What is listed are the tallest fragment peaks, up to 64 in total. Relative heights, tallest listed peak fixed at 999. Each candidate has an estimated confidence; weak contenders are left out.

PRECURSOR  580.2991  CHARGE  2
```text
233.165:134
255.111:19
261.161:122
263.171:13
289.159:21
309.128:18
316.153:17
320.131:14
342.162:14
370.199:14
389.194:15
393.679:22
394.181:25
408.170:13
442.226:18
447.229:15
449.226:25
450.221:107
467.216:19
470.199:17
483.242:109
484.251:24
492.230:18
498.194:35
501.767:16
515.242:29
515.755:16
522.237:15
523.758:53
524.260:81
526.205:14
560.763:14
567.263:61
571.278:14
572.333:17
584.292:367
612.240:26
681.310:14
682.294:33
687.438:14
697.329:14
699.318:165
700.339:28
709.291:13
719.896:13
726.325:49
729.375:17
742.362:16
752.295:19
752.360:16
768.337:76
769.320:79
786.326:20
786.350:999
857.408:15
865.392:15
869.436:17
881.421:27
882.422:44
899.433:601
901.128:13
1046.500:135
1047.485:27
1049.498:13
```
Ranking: {"IFISDTGHNR": "99%"}
Modifications: none
Calculated mass: 1158.5782 Da
Error: +4.7 ppm
Intensity explained: 79%
Backbone bonds with an ion: 7 of 9
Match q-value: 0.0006
Explained peaks: a2 at 233.17 | b2 at 261.16 | y2 at 289.16 | internal ISD at 316.15 | y7(2+) at 393.68 | y8(2+) at 450.22 | y4 at 483.24 | y9-NH3(2+) at 515.24 | y9(2+) at 523.76 | y5-NH3 at 567.26 | y5 at 584.29 | y6-H2O at 681.31 | y6-NH3 at 682.29 | y6 at 699.32 | y7-H2O at 768.34 | y7-NH3 at 769.32 | y7 at 786.35 | y8-H2O at 881.42 | y8-NH3 at 882.42 | y8 at 899.43 | y9 at 1046.50

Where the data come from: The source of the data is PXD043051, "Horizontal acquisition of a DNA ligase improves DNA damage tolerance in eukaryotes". The sample material stems from Adineta vaga. The sample: material: whole animal soluble protein extract. Enzyme used for proteolysis: trypsin. The mass spectrometer used for acquisition was timsTOF Pro.